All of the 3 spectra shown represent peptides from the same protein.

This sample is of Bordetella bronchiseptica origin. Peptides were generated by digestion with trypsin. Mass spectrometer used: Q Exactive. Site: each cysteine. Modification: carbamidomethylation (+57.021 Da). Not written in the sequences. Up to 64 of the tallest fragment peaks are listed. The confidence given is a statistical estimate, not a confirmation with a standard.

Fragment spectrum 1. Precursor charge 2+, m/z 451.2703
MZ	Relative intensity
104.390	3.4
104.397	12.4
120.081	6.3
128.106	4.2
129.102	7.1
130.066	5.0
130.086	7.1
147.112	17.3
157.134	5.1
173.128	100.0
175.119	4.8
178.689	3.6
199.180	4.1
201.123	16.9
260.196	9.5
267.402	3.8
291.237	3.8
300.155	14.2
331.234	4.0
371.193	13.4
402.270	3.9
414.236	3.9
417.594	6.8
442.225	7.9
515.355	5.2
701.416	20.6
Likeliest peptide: SLADIAALK, probability 99%
Assigned peaks: y1-H2O (129.102); y1-NH3 (130.086); y1 (147.112); a2 (173.128); b2 (201.123); y2 (260.196); int(LAD) (300.155); y3 (331.234); int(ADIA) (371.193); y4 (402.270); y5 (515.355); y7 (701.416)

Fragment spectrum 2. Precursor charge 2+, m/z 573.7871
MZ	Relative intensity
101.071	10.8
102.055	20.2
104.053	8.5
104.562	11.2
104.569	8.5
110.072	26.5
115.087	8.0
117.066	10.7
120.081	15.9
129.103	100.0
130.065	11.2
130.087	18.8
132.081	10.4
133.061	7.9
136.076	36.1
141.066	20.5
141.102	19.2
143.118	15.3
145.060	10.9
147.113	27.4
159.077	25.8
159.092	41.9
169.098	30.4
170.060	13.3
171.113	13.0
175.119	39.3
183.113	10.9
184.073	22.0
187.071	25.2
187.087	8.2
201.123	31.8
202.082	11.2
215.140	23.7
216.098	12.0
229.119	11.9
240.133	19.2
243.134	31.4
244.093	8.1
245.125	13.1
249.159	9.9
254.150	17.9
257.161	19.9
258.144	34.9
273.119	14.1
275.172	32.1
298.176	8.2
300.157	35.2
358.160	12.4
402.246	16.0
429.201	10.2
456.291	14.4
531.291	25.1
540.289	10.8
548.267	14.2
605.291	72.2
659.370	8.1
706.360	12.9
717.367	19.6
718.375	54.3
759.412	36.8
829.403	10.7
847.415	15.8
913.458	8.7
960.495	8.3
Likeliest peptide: ADLELGGTDQK, probability 99%
Assigned peaks: immonium Q (101.071); immonium E (102.055); y1-H2O (129.103); y1-NH3 (130.087); y1 (147.113); a2 (159.077); b2 (187.071); int(GGT) (216.098); y2-H2O (257.161); y2-NH3 (258.144); y2 (275.172); b3 (300.157); int(DLE) (358.160); b4 (429.201); y5 (548.267); y6 (605.291); y7 (718.375); y8-H2O (829.403); y8 (847.415); y9 (960.495)

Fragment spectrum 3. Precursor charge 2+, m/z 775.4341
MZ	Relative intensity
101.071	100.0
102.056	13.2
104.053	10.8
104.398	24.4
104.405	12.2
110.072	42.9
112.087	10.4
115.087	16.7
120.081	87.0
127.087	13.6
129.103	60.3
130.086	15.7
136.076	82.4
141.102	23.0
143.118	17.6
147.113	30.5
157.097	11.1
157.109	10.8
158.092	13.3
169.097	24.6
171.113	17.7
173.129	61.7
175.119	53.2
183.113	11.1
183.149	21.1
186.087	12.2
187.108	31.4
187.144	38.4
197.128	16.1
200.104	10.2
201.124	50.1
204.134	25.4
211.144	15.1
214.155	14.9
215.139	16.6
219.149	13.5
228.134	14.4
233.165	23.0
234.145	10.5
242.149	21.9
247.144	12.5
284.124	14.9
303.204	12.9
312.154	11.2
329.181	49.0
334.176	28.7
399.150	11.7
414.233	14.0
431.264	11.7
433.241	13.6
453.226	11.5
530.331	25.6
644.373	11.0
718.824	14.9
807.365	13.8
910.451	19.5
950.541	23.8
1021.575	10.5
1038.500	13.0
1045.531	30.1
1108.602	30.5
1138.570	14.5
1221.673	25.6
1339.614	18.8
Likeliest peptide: SLQLSAGTYVVQVGK, probability 99%
Assigned peaks: immonium Q (101.071); y1-H2O (129.103); y1-NH3 (130.086); immonium Y (136.076); y1 (147.113); a2 (173.129); b2-H2O (183.113); y2-NH3 (187.108); b2 (201.124); y2 (204.134); y3 (303.204); b3-NH3 (312.154); b3 (329.181); y4-NH3 (414.233); y4 (431.264); y5 (530.331); y9 (950.541); y10 (1021.575); y11 (1108.602); y12 (1221.673)

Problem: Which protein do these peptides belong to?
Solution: Tyrosine--tRNA ligase (tyrS, Q7WFD0).

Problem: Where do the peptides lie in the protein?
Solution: ADLELGGTDQK (194-204), SLADIAALK (279-287), SLQLSAGTYVVQVGK (385-399).

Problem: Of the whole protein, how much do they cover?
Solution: A total of 35 of 409 residues (9%).